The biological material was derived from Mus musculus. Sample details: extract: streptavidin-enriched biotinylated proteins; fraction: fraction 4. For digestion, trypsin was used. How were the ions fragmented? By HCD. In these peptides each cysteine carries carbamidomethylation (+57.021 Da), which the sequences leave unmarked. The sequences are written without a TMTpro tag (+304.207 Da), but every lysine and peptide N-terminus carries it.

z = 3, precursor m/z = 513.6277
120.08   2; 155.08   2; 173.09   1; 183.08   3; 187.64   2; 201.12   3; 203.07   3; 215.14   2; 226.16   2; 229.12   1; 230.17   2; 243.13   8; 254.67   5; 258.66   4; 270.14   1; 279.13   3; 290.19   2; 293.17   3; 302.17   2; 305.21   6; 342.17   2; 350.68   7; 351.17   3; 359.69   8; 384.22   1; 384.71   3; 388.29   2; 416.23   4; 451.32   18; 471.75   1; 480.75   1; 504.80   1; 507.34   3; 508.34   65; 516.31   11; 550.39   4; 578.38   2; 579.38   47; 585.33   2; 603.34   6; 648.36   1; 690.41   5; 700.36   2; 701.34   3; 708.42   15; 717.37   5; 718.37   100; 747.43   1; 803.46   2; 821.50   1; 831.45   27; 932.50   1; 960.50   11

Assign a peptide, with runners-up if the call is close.
PNSDLEAGK
Confidence: almost certain, 99%
Other contenders: none close

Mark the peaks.
201.12: internal DL-CO, 203.07: internal SD, 215.14: internal LE-CO, 226.16: y1++, 229.12: internal DL, 243.13: internal LE, 254.67: y2++, 290.19: y3++, 305.21: tag ion, 451.32: y1+, 508.34: y2+, 516.31: b2+, 579.38: y3+, 585.33: b3-H2O+, 603.34: b3+, 690.41: y4-H2O+, 700.36: b4-H2O+, 701.34: b4-NH3+, 708.42: y4+, 718.37: b4+, 803.46: a5+, 821.50: y5+, 831.45: b5+, 932.50: a6+, 960.50: b6+